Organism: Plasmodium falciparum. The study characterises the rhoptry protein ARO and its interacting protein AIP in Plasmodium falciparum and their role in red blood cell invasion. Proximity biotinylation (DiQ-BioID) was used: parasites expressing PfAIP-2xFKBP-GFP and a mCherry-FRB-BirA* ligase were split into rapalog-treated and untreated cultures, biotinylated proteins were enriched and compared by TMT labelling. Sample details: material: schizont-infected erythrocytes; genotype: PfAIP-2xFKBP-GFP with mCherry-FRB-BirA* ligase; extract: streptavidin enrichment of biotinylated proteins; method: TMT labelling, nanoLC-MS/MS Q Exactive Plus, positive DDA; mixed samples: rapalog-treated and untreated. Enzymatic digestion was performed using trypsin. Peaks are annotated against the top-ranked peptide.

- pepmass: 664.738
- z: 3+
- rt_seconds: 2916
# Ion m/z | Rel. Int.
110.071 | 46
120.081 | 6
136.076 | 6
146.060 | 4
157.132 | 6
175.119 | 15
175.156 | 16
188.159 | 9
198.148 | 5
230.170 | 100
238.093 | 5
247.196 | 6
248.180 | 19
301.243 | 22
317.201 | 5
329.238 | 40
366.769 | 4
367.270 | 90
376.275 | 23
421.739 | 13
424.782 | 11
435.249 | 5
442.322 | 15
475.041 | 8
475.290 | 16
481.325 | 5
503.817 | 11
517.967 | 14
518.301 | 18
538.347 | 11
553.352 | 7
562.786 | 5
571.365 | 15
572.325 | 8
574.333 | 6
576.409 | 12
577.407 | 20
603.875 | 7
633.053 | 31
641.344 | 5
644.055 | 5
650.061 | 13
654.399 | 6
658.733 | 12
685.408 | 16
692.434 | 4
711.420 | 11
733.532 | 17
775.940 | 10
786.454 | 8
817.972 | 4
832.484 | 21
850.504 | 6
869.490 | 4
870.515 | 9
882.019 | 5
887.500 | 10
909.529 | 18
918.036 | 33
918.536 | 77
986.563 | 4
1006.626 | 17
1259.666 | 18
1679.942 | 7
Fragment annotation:
- 376.275: y1+
- 733.532: y2+
- 367.270: y2++
- 424.782: y3++
- 1006.626: y5+
- 503.817: y5++
- 553.352: y6++
- 603.875: y7++
- 654.399: y8++
- 711.420: y9++
- 775.940: y10++
- 832.484: y11++
- 329.238: b1+
- 442.322: b2+
- 571.365: b3+
- 685.408: b4+
- 786.454: b5+
- 887.500: b6+
- 986.563: b7+
- 1259.666: b10+
- 869.490: b6-H2O+
- 301.243: a1+
- 658.733: precursor-H2O+++
- 230.170: intact tag
Top candidate: [TMT6plex]-VIENTTVGTN[Deamidated]K[TMT6plex]K[TMT6plex], probability 99%
Chemical formula: C79[13C]12H157N18[15N]3O27 | Monoisotopic mass: 1991.1871 Da | Cleavages seen: 10 of 11 | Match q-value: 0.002 | Source protein: Uncharacterized protein (PF3D7_1036900, A0A143ZYL5) | Location: 555-566 | Taxon: Plasmodium falciparum | Order not fixed by the main ion series: G8-T9